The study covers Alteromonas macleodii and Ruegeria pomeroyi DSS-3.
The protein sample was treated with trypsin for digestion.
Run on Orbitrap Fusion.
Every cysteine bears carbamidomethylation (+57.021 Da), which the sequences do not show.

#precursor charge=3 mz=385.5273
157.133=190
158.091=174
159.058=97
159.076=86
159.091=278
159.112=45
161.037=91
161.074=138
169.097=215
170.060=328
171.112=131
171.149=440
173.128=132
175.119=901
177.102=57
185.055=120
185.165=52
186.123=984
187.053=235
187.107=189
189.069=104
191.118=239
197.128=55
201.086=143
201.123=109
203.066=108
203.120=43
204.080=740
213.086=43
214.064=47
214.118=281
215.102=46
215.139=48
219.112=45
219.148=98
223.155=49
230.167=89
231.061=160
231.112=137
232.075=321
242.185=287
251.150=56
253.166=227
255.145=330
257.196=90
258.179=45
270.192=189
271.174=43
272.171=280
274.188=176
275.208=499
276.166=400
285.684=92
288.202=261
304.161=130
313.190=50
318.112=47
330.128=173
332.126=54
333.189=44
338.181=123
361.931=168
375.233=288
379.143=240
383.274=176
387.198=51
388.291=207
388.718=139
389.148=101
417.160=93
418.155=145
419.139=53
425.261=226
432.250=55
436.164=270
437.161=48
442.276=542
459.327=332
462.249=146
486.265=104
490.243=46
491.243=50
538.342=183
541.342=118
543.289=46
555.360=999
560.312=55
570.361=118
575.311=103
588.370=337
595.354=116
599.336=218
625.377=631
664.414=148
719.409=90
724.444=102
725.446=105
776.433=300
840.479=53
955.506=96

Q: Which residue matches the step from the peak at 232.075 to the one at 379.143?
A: Gap of 147.068 observed, consistent with residue mass 147.068 for phenylalanine (F).

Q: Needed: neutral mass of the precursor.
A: First m/z − 1.00728, then × 3: 1153.560 Da.

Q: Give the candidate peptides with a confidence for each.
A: CAFGMEALKK
Conf.: high, 99%
Next best: nothing close

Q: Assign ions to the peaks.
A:
a2: 204.080
y2: 275.208
y5: 588.370
y4: 459.327
b2: 232.075
y7: 776.433
b4: 436.164
b3: 379.143
y3: 388.291
y8^2: 462.249
b4-18: 418.155
y7^2: 388.718
y5-18: 570.361
int. GMEA: 389.148
y5-18^2: 285.684
y2-18: 257.196
y6: 719.409
y4^2: 230.167
int. MEA: 332.126
b2-18: 214.064
int. GME: 318.112
y2-17: 258.179
Probable co-eluting peptide: VVDDVSLHIR, 3+, precursor 384.88. Ions: y1 175.119, y2 288.202, y3 425.261, y4 538.342, y5 625.377, y6 724.444